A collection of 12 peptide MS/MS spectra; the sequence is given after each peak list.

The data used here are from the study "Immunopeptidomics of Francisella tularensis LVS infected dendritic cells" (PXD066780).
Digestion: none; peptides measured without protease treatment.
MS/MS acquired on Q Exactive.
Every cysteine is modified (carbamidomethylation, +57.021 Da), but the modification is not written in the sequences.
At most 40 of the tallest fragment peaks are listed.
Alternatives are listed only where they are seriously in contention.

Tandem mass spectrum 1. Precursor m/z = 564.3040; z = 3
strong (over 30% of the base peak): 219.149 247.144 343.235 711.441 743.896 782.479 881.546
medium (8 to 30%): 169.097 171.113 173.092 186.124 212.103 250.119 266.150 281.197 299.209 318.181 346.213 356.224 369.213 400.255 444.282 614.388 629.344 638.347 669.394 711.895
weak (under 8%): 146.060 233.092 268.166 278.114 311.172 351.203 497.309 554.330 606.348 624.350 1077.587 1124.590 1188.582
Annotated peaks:
169.097 → b2-NH3+
186.124 → b2+
281.197 → b3-H2O+
299.209 → b3+
400.255 → b4+
629.344 → b12-H2O++
638.347 → b12++
743.896 → b14++
1077.587 → b10+
Possible identities:
- GKLTGM[Oxidation]AFRVPTPNVS: 90%
Mods: oxidation on M6
Molecular formula: C74H123N21O22S

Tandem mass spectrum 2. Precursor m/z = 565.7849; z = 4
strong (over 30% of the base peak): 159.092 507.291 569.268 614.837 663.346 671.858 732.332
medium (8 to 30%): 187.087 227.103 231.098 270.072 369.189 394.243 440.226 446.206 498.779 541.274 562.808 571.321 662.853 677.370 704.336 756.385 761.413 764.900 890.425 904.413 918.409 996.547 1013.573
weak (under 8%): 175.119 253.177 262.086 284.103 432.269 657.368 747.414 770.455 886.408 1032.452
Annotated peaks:
159.092 → Imm-W
175.119 → y1+
227.103 → internal-PE
369.189 → b3+
394.243 → y6++
432.269 → y3+
440.226 → b4+
498.779 → y8-NH3++
507.291 → y8++
541.274 → a5+
562.808 → y9-NH3++
569.268 → b5+
571.321 → y9++
614.837 → y10++
657.368 → y5-NH3+
662.853 → y11-H2O++
663.346 → y11-NH3++
671.858 → y11++
704.336 → a6+
732.332 → b6+
756.385 → y12-NH3++
764.900 → y12++
770.455 → y6-NH3+
918.409 → b7+
996.547 → y8-NH3+
1013.573 → y8+
1032.452 → b8+
Possible identities:
- RPDAEYWNSQPEILERTR: 99%
Mods: none
Molecular formula: C98H150N30O32

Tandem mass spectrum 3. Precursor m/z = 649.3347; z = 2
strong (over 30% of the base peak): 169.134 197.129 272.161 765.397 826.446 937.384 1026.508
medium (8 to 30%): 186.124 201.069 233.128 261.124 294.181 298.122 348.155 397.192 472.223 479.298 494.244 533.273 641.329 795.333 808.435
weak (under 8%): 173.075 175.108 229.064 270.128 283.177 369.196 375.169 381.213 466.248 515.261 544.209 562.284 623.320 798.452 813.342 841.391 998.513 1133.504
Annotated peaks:
186.124 → b2+
197.129 → y2-H2O+
283.177 → b3+
294.181 → internal-PPV
348.155 → internal-PYS
375.169 → y3+
381.213 → internal-SPPV
472.223 → y4+
515.261 → b5-H2O+
533.273 → b5+
641.329 → internal-PYSPPV
765.397 → y7+
798.452 → a8+
808.435 → b8-H2O+
826.446 → b8+
Possible identities:
- GKPYSPPVPCPV: 90%
Mods: only the fixed ones
Molecular formula: C60H92N14O16S
Organism: Mus musculus

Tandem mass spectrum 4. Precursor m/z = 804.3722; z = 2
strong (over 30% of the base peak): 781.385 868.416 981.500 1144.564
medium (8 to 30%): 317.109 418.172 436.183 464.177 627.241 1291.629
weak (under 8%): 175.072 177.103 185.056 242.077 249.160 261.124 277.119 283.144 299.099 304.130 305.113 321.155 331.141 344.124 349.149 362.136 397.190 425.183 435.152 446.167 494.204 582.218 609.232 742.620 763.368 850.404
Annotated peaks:
175.072 → a2+
185.056 → b2-H2O+
242.077 → b3-H2O+
299.099 → b4-H2O+
317.109 → b4+
349.149 → internal-SGGF
425.183 → internal-GGFY
436.183 → a5+
446.167 → b5-H2O+
464.177 → b5+
609.232 → b6-H2O+
627.241 → b6+
763.368 → y7-H2O+
781.385 → y7+
850.404 → y8-H2O+
868.416 → y8+
981.500 → y9+
1144.564 → y10+
1291.629 → y11+
Possible identities:
- DSGGFYISPRSTFSS: 90%
Mods: none
Molecular formula: C71H102N18O25
Organism: Mus musculus

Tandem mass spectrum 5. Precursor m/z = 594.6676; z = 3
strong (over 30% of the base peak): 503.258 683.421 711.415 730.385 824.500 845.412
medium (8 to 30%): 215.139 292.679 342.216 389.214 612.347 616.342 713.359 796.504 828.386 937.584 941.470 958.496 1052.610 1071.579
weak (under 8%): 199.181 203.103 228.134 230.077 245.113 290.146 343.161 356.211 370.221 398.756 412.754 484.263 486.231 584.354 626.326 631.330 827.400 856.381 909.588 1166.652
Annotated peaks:
215.139 → internal-TL
228.134 → internal-NL
230.077 → internal-DN
290.146 → y2+
343.161 → internal-LDN
356.211 → b7++
370.221 → internal-NVR
389.214 → y3+
412.754 → b8++
486.231 → y4-NH3+
503.258 → y4+
584.354 → a6+
612.347 → b6+
616.342 → y5+
683.421 → a7+
711.415 → b7+
713.359 → y6-NH3+
730.385 → y6+
796.504 → a8+
824.500 → b8+
827.400 → y7-H2O+
828.386 → y7-NH3+
845.412 → y7+
909.588 → a9+
937.584 → b9+
941.470 → y8-NH3+
958.496 → y8+
1052.610 → b10+
1071.579 → y9+
1166.652 → b11+
Possible identities:
- SGPRTLVLLDNLNVRD: 99%
Mods: none
Molecular formula: C76H132N24O25
Organism: Mus musculus

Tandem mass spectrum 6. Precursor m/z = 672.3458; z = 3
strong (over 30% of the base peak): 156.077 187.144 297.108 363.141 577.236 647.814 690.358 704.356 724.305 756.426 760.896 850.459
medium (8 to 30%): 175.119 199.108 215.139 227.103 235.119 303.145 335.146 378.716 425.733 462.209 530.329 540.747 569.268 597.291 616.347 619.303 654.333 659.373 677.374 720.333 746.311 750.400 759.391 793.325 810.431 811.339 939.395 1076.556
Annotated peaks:
187.144 → a2+
215.139 → b2+
297.108 → y2+
619.303 → b11++
647.814 → b12++
704.356 → b13++
760.896 → b14++
810.431 → b15++
Possible identities:
- TITSSYYRGAHGIIVVYD: 90%
Mods: none
Molecular formula: C92H139N23O28

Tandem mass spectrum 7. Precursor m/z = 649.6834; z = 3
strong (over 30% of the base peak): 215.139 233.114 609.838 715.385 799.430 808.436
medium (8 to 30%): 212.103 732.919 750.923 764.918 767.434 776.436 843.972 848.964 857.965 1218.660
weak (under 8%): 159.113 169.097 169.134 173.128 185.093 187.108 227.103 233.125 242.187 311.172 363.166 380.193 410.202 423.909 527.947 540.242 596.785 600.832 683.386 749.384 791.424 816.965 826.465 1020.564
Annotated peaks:
159.113 → internal-VS-CO
169.097 → internal-VS-H2O
187.108 → internal-VS
212.103 → internal-PN
215.139 → internal-LT
233.114 → y2+
242.187 → b2+
311.172 → internal-PNV
410.202 → internal-PTPN
600.832 → b11-H2O++
609.838 → b11++
715.385 → b13++
764.918 → b14++
799.430 → b15-H2O++
808.436 → b15++
848.964 → b16-H2O++
857.965 → b16++
1020.564 → b9+
1218.660 → b11+
Possible identities:
- KLTGM[Oxidation]AFRVPTPNVSVVD: 90%
Mods: oxidation on M5
Molecular formula: C86H143N23O26S

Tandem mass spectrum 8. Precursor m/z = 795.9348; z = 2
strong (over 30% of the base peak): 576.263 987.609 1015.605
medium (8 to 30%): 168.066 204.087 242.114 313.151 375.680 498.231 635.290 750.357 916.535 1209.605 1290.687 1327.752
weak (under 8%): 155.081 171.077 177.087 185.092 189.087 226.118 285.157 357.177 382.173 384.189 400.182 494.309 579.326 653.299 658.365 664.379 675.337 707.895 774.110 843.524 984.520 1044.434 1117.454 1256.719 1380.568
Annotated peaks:
155.081 → b2-H2O+
171.077 → internal-ST-H2O
177.087 → y2+
185.092 → internal-PS
189.087 → internal-ST
242.114 → internal-PSG
313.151 → internal-PSGA
400.182 → internal-PSGAS
576.263 → y7+
664.379 → b14++
675.337 → y8+
707.895 → b15++
916.535 → b9+
987.609 → a10+
1015.605 → b10+
1256.719 → b13+
1290.687 → y14+
1327.752 → b14+
Possible identities:
- TAKGLFRAAVPSGASTG: 90%
Mods: none
Molecular formula: C69H115N21O22

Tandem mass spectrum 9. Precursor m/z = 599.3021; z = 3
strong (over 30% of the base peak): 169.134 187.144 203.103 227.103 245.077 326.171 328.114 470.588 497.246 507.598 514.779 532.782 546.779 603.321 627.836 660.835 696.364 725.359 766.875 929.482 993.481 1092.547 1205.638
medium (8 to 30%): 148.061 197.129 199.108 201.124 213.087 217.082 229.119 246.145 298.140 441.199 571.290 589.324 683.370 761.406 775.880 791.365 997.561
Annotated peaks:
229.119 → y2-NH3+
246.145 → y2+
298.140 → internal-APE
326.171 → internal-PEV
497.246 → b8++
546.779 → b9++
603.321 → b10++
660.835 → b11++
725.359 → b12++
766.875 → b13-H2O++
775.880 → b13++
929.482 → b8-CH4SO+
993.481 → b8+
1092.547 → b9+
1205.638 → b10+
Possible identities:
- TKRYM[Oxidation]APEVLDETIN: 90%
Mods: oxidation on M5
Molecular formula: C77H126N20O27S
Organism: Mus musculus

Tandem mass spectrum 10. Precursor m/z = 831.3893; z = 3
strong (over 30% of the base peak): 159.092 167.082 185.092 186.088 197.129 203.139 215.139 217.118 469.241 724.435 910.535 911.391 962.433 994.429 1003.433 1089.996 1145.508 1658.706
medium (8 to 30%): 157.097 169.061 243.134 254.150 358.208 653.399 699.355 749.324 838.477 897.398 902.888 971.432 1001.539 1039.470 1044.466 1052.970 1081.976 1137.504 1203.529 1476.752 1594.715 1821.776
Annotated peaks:
157.097 → internal-VG
167.082 → internal-PS-H2O
185.092 → internal-PS
186.088 → internal-GQ
203.139 → y2+
215.139 → a2+
243.134 → b2+
469.241 → internal-PSVGQ
911.391 → b14++
994.429 → b16-H2O++
1003.433 → b16++
1052.970 → b17++
1145.508 → b19++
1594.715 → b13-CH4SO+
1658.706 → b13+
1821.776 → b14+
Possible identities:
- LEDNM[Oxidation]YKRSNEFDYPSVGQLA: 90%
Mods: oxidation on M5
Molecular formula: C108H162N28O38S
Organism: Mus musculus

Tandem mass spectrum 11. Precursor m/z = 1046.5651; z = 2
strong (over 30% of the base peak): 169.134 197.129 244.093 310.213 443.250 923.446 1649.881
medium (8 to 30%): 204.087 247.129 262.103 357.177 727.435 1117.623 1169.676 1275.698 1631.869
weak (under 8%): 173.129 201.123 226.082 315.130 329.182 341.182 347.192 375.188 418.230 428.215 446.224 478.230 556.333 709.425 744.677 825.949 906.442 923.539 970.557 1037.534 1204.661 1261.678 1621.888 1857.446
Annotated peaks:
169.134 → internal-PV-CO
173.129 → internal-SI-CO
197.129 → internal-PV
201.123 → internal-SI
244.093 → b3-H2O+
247.129 → y2+
262.103 → b3+
310.213 → internal-LPV
341.182 → internal-KDP
347.192 → a4+
357.177 → b4-H2O+
375.188 → b4+
418.230 → a5+
428.215 → b5-H2O+
443.250 → y4+
446.224 → b5+
478.230 → internal-SFKD
556.333 → y5+
923.446 → b9+
1169.676 → y11+
1261.678 → b12+
1621.888 → a16+
1631.869 → b16-H2O+
1649.881 → b16+
Possible identities:
- SSSIASFKDPKISTSLPVLD: 90%
Mods: none
Molecular formula: C93H154N22O32
Organism: Mus musculus

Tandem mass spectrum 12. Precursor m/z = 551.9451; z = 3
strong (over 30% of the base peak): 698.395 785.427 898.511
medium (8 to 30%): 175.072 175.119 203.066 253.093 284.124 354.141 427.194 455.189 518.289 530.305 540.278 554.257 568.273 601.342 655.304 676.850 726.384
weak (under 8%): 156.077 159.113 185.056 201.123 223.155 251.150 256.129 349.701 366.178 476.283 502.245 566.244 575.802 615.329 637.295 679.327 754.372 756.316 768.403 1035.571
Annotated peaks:
175.072 → a2+
175.119 → y1+
185.056 → b2-H2O+
201.123 → internal-VT
203.066 → b2+
223.155 → internal-HI-CO
251.150 → internal-HI
253.093 → internal-DH
256.129 → internal-SPA
284.124 → b3-H2O+
349.701 → y7++
354.141 → internal-TDH
366.178 → internal-DHI
455.189 → internal-TTDH
518.289 → y10++
530.305 → y5+
575.802 → y11++
601.342 → y6+
676.850 → y13++
698.395 → y7+
726.384 → y14++
756.316 → b7+
768.403 → y8-NH3+
785.427 → y8+
898.511 → y9+
1035.571 → y10+
Possible identities:
- DSVTTDHISPAGNIAR: 99%
Mods: none
Molecular formula: C68H112N22O26
Organism: Mus musculus